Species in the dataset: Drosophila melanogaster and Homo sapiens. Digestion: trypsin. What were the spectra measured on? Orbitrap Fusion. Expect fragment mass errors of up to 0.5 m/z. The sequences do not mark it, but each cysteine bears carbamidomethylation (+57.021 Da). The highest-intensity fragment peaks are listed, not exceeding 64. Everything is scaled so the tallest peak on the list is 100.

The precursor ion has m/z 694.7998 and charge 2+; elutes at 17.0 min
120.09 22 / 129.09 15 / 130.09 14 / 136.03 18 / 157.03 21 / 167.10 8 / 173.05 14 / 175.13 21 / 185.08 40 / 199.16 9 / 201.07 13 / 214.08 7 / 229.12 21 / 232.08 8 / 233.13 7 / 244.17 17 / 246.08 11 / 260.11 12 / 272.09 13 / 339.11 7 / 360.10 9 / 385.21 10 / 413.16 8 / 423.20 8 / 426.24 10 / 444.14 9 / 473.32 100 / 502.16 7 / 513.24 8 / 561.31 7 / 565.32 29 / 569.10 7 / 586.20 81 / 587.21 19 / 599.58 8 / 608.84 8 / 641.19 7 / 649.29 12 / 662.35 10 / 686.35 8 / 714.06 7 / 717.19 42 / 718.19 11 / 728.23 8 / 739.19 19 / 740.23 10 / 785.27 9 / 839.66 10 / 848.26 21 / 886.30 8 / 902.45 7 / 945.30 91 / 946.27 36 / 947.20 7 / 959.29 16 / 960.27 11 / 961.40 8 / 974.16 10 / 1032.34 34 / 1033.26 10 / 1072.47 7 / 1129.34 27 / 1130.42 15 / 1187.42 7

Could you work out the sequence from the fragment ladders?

The precursor ion (m/z 694.7998, charge 2+) has a neutral mass of 1387.585 Da.

y ladder, read from the C-terminal end, beginning with water plus a proton (19.018):
y1 175.13: +156.11 = R
y2 246.08: +70.95 = A
y? 586.20: +340.12 = unidentified residues
y? 717.19: +130.99 = M
y? 848.26: +131.07 = M
y? 945.30: +97.04 = P
y? 1032.34: +87.04 = S
y? 1129.34: +97.00 = P
From the last y ion to the intact peptide (MH+): 259.25 = possibly C(+57.02) + V, or K/Q + M

b ladder, starting at 1.007 for a proton, read from the N-terminus:
b2 173.05: +172.04 = possibly A + T, or D + G
b3 260.11: +87.06 = S
b5 444.14: +184.03 = possibly A + L/I, or P + S

These singly charged ions give only part of the sequence: <gap 172.04>SPSPMM<gap 340.12>AR.

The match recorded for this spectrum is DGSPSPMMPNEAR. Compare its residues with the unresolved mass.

172.04 = DG (calculated 172.048)
340.12 = PNE (calculated 340.138)
Calculated mass 1387.586 Da; observed 1387.585 Da.

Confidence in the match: confident
Peak annotations: 175.13: y1+ | 246.08: y2+ | 586.20: y5+ | 717.19: y6+ | 848.26: y7+ | 945.30: y8+ | 473.32: y8++ | 1032.34: y9+ | 1129.34: y10+ | 565.32: y10++ | 608.84: y11++ | 173.05: b2+ | 260.11: b3+ | 444.14: b5+ | 157.03: y1-H2O+ | 229.12: y2-NH3+ | 569.10: y5-NH3+ | 339.11: b4-H2O+ | 785.27: b8-H2O+ | 232.08: a3+ | 513.24: a6+ | 587.21: y5+ isotope | 718.19: y6+ isotope | 946.27: y8+ isotope | 1033.26: y9+ isotope | 1130.42: y10+ isotope